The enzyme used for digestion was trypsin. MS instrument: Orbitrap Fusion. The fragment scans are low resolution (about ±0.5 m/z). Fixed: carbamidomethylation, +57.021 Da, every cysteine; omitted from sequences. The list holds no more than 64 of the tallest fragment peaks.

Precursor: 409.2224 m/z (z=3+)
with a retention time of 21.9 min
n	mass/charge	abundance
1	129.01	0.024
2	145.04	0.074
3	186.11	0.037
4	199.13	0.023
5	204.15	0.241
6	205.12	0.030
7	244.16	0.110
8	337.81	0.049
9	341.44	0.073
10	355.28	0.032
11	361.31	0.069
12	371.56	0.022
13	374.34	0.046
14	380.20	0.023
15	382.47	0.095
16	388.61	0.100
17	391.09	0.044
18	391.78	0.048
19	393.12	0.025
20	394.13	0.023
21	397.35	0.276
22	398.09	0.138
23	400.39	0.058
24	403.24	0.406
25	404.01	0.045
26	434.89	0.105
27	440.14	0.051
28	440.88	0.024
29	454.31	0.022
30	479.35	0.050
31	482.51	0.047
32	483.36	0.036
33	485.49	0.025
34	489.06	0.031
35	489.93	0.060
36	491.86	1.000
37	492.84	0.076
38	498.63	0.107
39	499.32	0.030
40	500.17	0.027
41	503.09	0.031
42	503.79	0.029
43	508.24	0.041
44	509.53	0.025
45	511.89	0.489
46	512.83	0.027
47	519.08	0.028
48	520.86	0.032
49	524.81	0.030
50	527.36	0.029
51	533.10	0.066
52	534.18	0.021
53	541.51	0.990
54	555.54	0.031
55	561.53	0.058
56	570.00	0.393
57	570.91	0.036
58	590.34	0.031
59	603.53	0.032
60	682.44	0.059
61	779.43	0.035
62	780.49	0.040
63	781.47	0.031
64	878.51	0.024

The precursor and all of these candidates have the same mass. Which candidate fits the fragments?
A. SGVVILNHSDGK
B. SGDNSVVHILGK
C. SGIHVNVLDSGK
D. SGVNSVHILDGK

The answer is D, SGVNSVHILDGK. The b and y ion matches total 8 for A, 7 for B, 6 for C and 14 for D.

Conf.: high, 99%
Identified fragments: 145.04 b2, 204.15 y2, 244.16 b3, 382.47 y7-H2O^2, 388.61 b8-H2O^2, 398.09 b8^2, 403.24 p-H2O^3, 434.89 y8^2, 491.86 y9^2, 511.89 b10^2, 541.51 y10^2, 570.00 y11^2, 682.44 y6